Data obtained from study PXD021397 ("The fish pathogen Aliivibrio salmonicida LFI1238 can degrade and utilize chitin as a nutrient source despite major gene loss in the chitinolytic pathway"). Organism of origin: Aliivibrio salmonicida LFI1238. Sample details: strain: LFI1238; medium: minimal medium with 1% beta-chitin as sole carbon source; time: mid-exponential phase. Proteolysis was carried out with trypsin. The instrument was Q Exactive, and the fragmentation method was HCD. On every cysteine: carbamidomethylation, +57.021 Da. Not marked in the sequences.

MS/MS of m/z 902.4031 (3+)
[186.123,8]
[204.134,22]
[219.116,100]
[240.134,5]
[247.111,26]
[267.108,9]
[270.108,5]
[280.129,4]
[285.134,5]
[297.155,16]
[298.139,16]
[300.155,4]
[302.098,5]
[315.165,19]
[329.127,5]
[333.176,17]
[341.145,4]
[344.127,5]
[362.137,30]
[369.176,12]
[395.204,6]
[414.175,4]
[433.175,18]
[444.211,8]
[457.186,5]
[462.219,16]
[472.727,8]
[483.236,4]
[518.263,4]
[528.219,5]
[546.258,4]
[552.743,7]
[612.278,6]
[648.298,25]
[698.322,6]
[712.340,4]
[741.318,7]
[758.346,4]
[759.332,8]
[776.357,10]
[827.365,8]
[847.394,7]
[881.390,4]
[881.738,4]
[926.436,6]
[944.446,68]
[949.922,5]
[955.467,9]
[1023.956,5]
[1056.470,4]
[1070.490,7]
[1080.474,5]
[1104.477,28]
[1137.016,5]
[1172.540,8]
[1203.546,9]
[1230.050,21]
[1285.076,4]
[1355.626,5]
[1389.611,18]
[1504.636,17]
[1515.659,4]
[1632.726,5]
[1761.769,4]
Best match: M(ox)VDALNFHEKN(deam)GEVCPAQWEEGK - 98%
PTMs: oxidation on M1 and deamidation on N11
Molecular formula: C116H173N31O40S2
Matched intensity: 78%
Bond coverage: 17 of 22
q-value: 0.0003
Protein match: Thioredoxin peroxidase (VSAL_I2441, B6EK71)
Protein's organism: Aliivibrio salmonicida
Measured neutral mass: 2704.187 Da
Order not shown by the fragments: M1-V2, N6-F7, H8-E9, G12-E13, G22-K23
Peak assignments:
mz,ion
204.13,y2
333.18,y3
462.22,y4
648.30,y5
776.36,y6
847.39,y7
1104.48,y9
552.74,y9^2
1203.55,y10
1389.61,y12
1504.64,y13
1632.73,y14
949.92,y16^2
1080.47,y18^2
1137.02,y19^2
1172.54,y20^2
1230.05,y21^2
247.11,b2
362.14,b3
433.18,b4
546.26,b5
1761.77,b15
881.39,b15^2
186.12,y2-18
315.17,y3-18
444.21,y4-18
758.35,y6-18
759.33,y6-17
298.14,b3-64
344.13,b3-18
369.18,b4-64
219.12,a2
518.26,a5
267.11,internal HE
285.13,internal FH
297.16,internal PAQ
300.16,internal DAL
302.10,internal N(deam)GE
329.13,internal CPA
395.20,internal HEK
414.18,internal FHE
457.19,internal CPAQ
483.24,internal PAQW
528.22,internal NFHE
612.28,internal PAQWE
741.32,internal PAQWEE